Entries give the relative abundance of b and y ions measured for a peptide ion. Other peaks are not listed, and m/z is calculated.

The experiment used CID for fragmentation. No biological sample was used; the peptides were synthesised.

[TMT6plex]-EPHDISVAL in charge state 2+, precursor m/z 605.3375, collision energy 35
-----
(1007.5359, 10) "b7"
(908.4675, 20) "b6"
(851.4622, 30) "y8"
(821.4355, 80) "b5"
(708.3514, 40) "b4"
(593.3245, 20) "b3"
(539.7902, 1000) "b8(2+)"
(504.2716, 220) "b7(2+)"
(454.7374, 250) "b6(2+)"
(411.2214, 310) "b5(2+)"
(389.2395, 10) "y4"
(359.2128, 40) "b1"
(354.6794, 120) "b4(2+)"
(203.1390, 10) "y2"
-----

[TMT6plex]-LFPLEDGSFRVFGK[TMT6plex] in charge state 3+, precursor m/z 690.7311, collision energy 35
-----
(1126.6571, 20) "y8"
(1088.5825, 30) "b8"
(1001.5505, 10) "b7"
(944.5291, 450) "b6"
(864.4695, 410) "y13(2+)"
(847.9588, 20) "b13(2+)"
(829.5021, 100) "b5"
(819.4481, 20) "b12(2+)"
(790.9354, 480) "y12(2+)"
(745.9139, 10) "b11(2+)"
(742.4089, 10) "y11(2+)"
(700.4595, 30) "b4"
(696.3797, 30) "b10(2+)"
(679.4340, 90) "y4"
(621.3456, 220) "y9(2+)"
(580.3656, 150) "y3"
(563.8322, 1000) "y8(2+)"
(535.3214, 10) "y7(2+)"
(491.8054, 20) "y6(2+)"
(490.3227, 200) "b2"
(433.2972, 90) "y2"
(376.2757, 20) "y1"
(343.2543, 140) "b1"
-----

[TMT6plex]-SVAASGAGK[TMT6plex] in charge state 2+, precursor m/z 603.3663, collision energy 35
-----
(889.5305, 259) "y8"
(830.4570, 177) "b8"
(790.4620, 577) "y7"
(773.4355, 188) "b7"
(719.4249, 376) "y6"
(702.3984, 165) "b6"
(648.3878, 400) "y5"
(645.3769, 329) "b5"
(561.3558, 541) "y4"
(558.3448, 612) "b4"
(504.3343, 365) "y3"
(487.3078, 459) "b3"
(445.2689, 47) "y8(2+)"
(433.2972, 271) "y2"
(416.2707, 459) "b2"
(376.2757, 1000) "y1"
(317.2022, 306) "b1"
(281.1815, 35) "y4(2+)"
-----

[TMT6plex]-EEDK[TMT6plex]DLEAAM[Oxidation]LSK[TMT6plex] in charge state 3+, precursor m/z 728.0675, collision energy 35
-----
(1459.7681, 10) "b9"
(1388.7310, 10) "b8"
(1317.6938, 20) "b7"
(1188.6512, 10) "b6"
(1107.6282, 140) "y8"
(1075.5671, 20) "b5"
(994.5441, 40) "y7"
(912.4949, 60) "y12(2+)"
(903.9634, 60) "b12(2+)"
(865.5015, 110) "y6"
(860.4474, 220) "b11(2+)"
(847.9736, 50) "y11(2+)"
(803.9054, 200) "b10(2+)"
(794.4644, 80) "y5"
(790.4601, 350) "y10(2+)"
(730.3877, 250) "b9(2+)"
(694.8691, 390) "b8(2+)"
(659.3505, 1000) "b7(2+)"
(603.2823, 380) "b3"
(594.8293, 160) "b6(2+)"
(576.3918, 210) "y3"
(538.2872, 820) "b5(2+)"
(488.2554, 60) "b2"
(480.7737, 40) "b4(2+)"
(463.3078, 270) "y2"
(376.2757, 130) "y1"
(359.2128, 40) "b1"
-----

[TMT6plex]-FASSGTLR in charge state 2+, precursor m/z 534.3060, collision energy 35
-----
(893.4930, 641) "b7"
(780.4089, 1000) "b6"
(691.3734, 782) "y7"
(679.3613, 308) "b5"
(622.3398, 192) "b4"
(620.3362, 359) "y6"
(448.2757, 372) "b2"
(446.2722, 90) "y4"
(389.2507, 51) "y3"
(377.2386, 397) "b1"
(346.1903, 26) "y7(2+)"
(310.6718, 13) "y6(2+)"
(288.2030, 64) "y2"
(175.1190, 359) "y1"
-----

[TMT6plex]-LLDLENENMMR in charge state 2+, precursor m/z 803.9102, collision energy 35
-----
(1432.7013, 90) "b10"
(1301.6609, 60) "b9"
(1264.5660, 220) "y10"
(1170.6204, 80) "b8"
(1151.4819, 190) "y9"
(1056.5775, 140) "b7"
(1036.4551, 810) "y8"
(927.5349, 100) "b6"
(923.3710, 100) "y7"
(813.4919, 130) "b5"
(794.3284, 190) "y6"
(684.4493, 130) "b4"
(680.2855, 60) "y5"
(576.2446, 20) "y9(2+)"
(571.3653, 1000) "b3"
(551.2429, 190) "y4"
(456.3383, 150) "b2"
(437.1999, 10) "y3"
(343.2543, 180) "b1"
(306.1594, 20) "y2"
-----

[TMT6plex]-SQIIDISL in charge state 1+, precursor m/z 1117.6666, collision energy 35
-----
(986.5720, 130) "b7"
(899.5400, 380) "b6"
(786.4559, 1000) "b5"
(673.4131, 10) "y6"
(671.4290, 210) "b4"
(558.3448, 250) "b3"
(445.2608, 170) "b2"
(317.2022, 10) "b1"
-----

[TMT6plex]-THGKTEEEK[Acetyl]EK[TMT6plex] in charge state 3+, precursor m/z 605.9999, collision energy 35
-----
(1163.5994, 80) "y7"
(1141.5687, 40) "b8"
(1062.5516, 90) "y6"
(1012.5261, 60) "b7"
(933.5090, 490) "y5"
(883.4835, 50) "b6"
(804.4664, 470) "y4"
(754.4409, 20) "b5"
(743.3910, 20) "y10(2+)"
(720.8621, 710) "b10(2+)"
(675.4238, 660) "y3"
(674.8615, 40) "y9(2+)"
(656.3408, 1000) "b9(2+)"
(653.3932, 40) "b4"
(646.3508, 40) "y8(2+)"
(582.3033, 190) "y7(2+)"
(571.2880, 610) "b8(2+)"
(531.7795, 60) "y6(2+)"
(525.2983, 60) "b3"
(506.7667, 570) "b7(2+)"
(505.3183, 930) "y2"
(468.2768, 30) "b2"
(467.2581, 30) "y5(2+)"
(442.2454, 430) "b6(2+)"
(402.7369, 60) "y4(2+)"
(377.7241, 200) "b5(2+)"
(376.2757, 700) "y1"
(338.2156, 60) "y3(2+)"
(331.2179, 10) "b1"
(327.2003, 190) "b4(2+)"
(263.1528, 20) "b3(2+)"
-----

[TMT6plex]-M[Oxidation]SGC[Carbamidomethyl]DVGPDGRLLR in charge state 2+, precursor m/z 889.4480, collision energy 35
-----
(1603.7770, 57) "b13"
(1164.4863, 657) "b9"
(982.5792, 543) "y9"
(895.3851, 29) "b6"
(826.4894, 114) "y7"
(802.3922, 86) "b13(2+)"
(796.3167, 743) "b5"
(701.3488, 57) "y13(2+)"
(614.4097, 1000) "y5"
-----

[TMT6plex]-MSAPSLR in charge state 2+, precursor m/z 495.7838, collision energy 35
-----
(816.4487, 900) "b6"
(703.3646, 1000) "b5"
(630.3569, 880) "y6"
(616.3326, 40) "b4"
(543.3250, 200) "y5"
(519.2798, 940) "b3"
(472.2878, 480) "y4"
(448.2427, 360) "b2"
(375.2350, 40) "y3"
(361.2107, 490) "b1"
(315.6821, 30) "y6(2+)"
(288.2030, 90) "y2"
(272.1661, 20) "y5(2+)"
(236.6475, 30) "y4(2+)"
(175.1190, 630) "y1"
-----

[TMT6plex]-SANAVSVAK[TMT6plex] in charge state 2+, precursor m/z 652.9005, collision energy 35
-----
(988.5989, 170) "y8"
(929.5254, 290) "b8"
(917.5618, 240) "y7"
(858.4882, 200) "b7"
(803.5188, 280) "y6"
(759.4199, 280) "b6"
(732.4817, 400) "y5"
(672.3878, 510) "b5"
(633.4133, 1000) "y4"
(573.3194, 660) "b4"
(546.3813, 310) "y3"
(502.2823, 400) "b3"
(494.8031, 30) "y8(2+)"
(459.2845, 20) "y7(2+)"
(447.3128, 520) "y2"
(402.2631, 40) "y6(2+)"
(388.2393, 150) "b2"
(376.2757, 590) "y1"
(317.2022, 160) "b1"
-----

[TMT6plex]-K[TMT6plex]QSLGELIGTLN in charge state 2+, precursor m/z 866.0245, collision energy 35
-----
(1485.9041, 22) "b10"
(1384.8564, 43) "b9"
(1327.8350, 130) "b8"
(1214.7509, 163) "b7"
(1101.6669, 130) "b6"
(1016.5623, 11) "y10"
(972.6243, 33) "b5"
(929.5302, 22) "y9"
(915.6028, 87) "b4"
(816.4462, 65) "y8"
(802.5187, 120) "b3"
(799.9977, 478) "b11(2+)"
(759.4247, 54) "y7"
(743.4557, 1000) "b10(2+)"
(715.4867, 76) "b2"
(692.9318, 348) "b9(2+)"
(664.4211, 750) "b8(2+)"
(630.3821, 54) "y6"
(607.8791, 609) "b7(2+)"
(587.4281, 65) "b1"
(551.3370, 326) "b6(2+)"
(517.2980, 33) "y5"
(404.2140, 11) "y4"
-----

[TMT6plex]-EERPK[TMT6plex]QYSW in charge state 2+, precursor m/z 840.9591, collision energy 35
-----
(1476.8210, 10) "b8"
(1389.7891, 20) "b7"
(1322.7054, 120) "y8"
(1226.7257, 20) "b6"
(1193.6628, 140) "y7"
(1098.6671, 20) "b5"
(1037.5618, 480) "y6"
(940.5090, 30) "y5"
(741.4092, 30) "b4"
(738.9142, 340) "b8(2+)"
(695.3982, 440) "b7(2+)"
(661.8564, 1000) "y8(2+)"
(644.3565, 190) "b3"
(613.8665, 200) "b6(2+)"
(597.3351, 320) "y7(2+)"
(583.2511, 40) "y4"
(549.8372, 110) "b5(2+)"
(488.2554, 160) "b2"
(455.1925, 20) "y3"
(359.2128, 140) "b1"
(292.1292, 10) "y2"
-----